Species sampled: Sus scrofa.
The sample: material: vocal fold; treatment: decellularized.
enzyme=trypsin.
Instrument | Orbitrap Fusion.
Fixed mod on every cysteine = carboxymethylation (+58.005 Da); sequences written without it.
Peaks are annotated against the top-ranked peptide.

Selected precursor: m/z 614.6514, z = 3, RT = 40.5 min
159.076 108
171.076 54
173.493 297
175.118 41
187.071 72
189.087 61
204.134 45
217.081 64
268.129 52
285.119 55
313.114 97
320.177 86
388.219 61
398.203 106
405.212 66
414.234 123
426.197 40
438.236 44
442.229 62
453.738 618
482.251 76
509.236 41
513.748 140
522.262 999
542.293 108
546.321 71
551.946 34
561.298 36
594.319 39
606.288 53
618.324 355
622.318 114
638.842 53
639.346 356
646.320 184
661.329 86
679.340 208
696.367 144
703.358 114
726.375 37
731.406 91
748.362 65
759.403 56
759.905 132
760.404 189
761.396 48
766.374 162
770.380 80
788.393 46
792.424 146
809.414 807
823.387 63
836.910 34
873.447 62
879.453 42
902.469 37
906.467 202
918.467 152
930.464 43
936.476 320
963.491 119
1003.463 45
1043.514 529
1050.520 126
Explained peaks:
  171.08 internal-P[Oxidation]G
  204.13 y2
  268.13 internal-GPP[Oxidation]
  320.18 y7^2
  388.22 y4
  405.21 y9^2
  438.24 b5
  442.23 internal-PSGIS
  453.74 y10^2
  482.25 y11^2
  509.24 internal-PP[Oxidation]GPSG
  542.29 y6
  622.32 b7
  639.35 y7
  661.33 b8-H2O
  679.34 b8
  696.37 y8
  792.42 b9
  809.41 y9
  879.45 b10
  906.47 y10
  918.47 b11-H2O
  936.48 b11
  963.49 y11
  1050.52 y12
What it could be:
* IGPP[Oxidation]GPSGISGPP[Oxidation]GPPGP[Oxidation]AGK [40%]
* IGPP[Oxidation]GPSGISGPP[Oxidation]GPP[Oxidation]GPAGK [25%]
Localization is not certain.
Neutral mass: 1840.932 Da